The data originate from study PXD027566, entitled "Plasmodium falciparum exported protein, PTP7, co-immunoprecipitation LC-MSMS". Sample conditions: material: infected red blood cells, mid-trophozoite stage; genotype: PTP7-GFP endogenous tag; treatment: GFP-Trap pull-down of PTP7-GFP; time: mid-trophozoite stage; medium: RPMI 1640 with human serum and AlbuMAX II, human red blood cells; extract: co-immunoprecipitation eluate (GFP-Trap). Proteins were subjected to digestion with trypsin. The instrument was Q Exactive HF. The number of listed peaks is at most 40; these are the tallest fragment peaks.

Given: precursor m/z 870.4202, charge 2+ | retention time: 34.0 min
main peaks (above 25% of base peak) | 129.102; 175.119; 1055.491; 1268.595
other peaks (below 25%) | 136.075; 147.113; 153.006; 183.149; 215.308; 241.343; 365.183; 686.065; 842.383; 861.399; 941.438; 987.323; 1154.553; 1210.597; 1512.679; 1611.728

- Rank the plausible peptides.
  KVEDNVNVFNSGFDR
Posterior probability: 99%
Next best: none close

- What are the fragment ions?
  y1 175.12, y7 842.38, precursor-18^2 861.40, y8 941.44, y9 1055.49, y10 1154.55, y11 1268.60, y13 1512.68, y14 1611.73